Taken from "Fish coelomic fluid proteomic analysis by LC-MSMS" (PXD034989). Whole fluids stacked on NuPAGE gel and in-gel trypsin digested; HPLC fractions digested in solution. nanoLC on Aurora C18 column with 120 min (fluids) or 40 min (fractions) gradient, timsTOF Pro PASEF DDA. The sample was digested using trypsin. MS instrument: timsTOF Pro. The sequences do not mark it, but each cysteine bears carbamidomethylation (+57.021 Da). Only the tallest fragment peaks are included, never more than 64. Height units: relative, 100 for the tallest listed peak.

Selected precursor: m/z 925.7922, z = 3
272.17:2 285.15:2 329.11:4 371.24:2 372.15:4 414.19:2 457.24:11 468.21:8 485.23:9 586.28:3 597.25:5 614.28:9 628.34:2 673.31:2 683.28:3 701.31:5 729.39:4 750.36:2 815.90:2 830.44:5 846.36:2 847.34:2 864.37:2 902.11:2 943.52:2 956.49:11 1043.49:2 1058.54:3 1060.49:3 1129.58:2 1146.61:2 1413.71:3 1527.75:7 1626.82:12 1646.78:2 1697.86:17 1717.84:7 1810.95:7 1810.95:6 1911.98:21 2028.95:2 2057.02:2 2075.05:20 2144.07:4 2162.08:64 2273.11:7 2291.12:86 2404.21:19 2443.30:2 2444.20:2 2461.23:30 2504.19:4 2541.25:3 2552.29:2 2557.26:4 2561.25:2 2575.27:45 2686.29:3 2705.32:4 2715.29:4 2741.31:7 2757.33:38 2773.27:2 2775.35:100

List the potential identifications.
AENGLESYTLAVNHFADLTTQEVPR
Conf.: secure
Other contenders: none in contention

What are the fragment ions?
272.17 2 y2
285.15 2 int NGL
329.11 4 none
371.24 2 y3
372.15 4 b4
414.19 2 int ENGL
457.24 11 a5
468.21 8 b5-17
485.23 9 b5
586.28 3 a6
597.25 5 b6-17
614.28 9 b6
628.34 2 y5
673.31 2 none
683.28 3 none
701.31 5 b7
729.39 4 y6
750.36 2 b14(2+)
815.90 2 none
830.44 5 y7
846.36 2 b8-18
847.34 2 b8-17
864.37 2 b8
902.11 2 y24(3+)
943.52 2 y8
956.49 11 y17(2+)
1043.49 2 none
1058.54 3 y9
1060.49 3 b10-18
1129.58 2 y10
1146.61 2 none
1413.71 3 y12
1527.75 7 y13
1626.82 12 y14
1646.78 2 b15
1697.86 17 y15
1717.84 7 none
1810.95 7 y16
1810.95 6 none
1911.98 21 y17
2028.95 2 b19-18
2057.02 2 y18-18
2075.05 20 y18
2144.07 4 y19-18
2162.08 64 y19
2273.11 7 y20-18
2291.12 86 y20
2404.21 19 y21
2443.30 2 none
2444.20 2 y22-17
2461.23 30 y22
2504.19 4 b23
2541.25 3 none
2552.29 2 none
2557.26 4 y23-18
2561.25 2 none
2575.27 45 y23
2686.29 3 y24-18
2705.32 4 none
2715.29 4 none
2741.31 7 none
2757.33 38 none
2773.27 2 none
2775.35 100 precursor